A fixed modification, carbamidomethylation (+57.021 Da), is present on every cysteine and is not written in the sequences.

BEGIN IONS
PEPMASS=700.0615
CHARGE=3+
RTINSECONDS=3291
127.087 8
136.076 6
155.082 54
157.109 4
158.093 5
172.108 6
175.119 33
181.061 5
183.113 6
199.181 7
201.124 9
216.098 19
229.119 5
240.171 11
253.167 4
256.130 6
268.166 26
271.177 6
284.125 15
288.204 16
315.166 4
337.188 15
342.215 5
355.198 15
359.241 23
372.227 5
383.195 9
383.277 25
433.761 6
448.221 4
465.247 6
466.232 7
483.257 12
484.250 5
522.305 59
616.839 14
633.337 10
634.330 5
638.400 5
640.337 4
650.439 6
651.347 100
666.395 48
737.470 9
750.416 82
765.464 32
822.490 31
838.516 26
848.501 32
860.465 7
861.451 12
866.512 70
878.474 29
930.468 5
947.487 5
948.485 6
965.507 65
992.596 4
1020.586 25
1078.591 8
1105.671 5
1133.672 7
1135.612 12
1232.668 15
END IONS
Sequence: LLRPGEVTPGLSQVEYALR
Probability correct: 0.99
Monoisotopic mass: 2097.1582 Da
Protein's organism: Homo sapiens
Residues whose order the peaks leave open: L1-R3, P4-E6
Peak identities:
- 127.087: int PG-28
- 136.076: imm(Y)
- 155.082: int PG
- 157.109: y1-18
- 158.093: y1-17
- 175.119: y1
- 183.113: int VT-18
- 199.181: a2
- 201.124: int VT
- 216.098: int SQ
- 229.119: int EV
- 256.130: int TPG
- 268.166: int PGL
- 271.177: y2-17
- 284.125: int PGE
- 288.204: y2
- 315.166: int SQV
- 342.215: y3-17
- 355.198: int VTPG
- 359.241: y3
- 383.195: int PGEV
- 383.277: b3
- 433.761: b8^2
- 483.257: y8^2
- 522.305: y4
- 616.839: y11^2
- 633.337: y5-18
- 638.400: a6
- 651.347: y5
- 666.395: b6
- 737.470: a7
- 750.416: y6
- 765.464: b7
- 838.516: a8
- 848.501: b8-18
- 860.465: y7-18
- 861.451: y7-17
- 866.512: b8
- 878.474: y7
- 948.485: y8-17
- 965.507: y8
- 992.596: a10
- 1020.586: b10
- 1078.591: y9
- 1105.671: a11
- 1133.672: b11
- 1135.612: y10
- 1232.668: y11

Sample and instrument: Taxonomy: Homo sapiens. MS2 fragmentation method: HCD.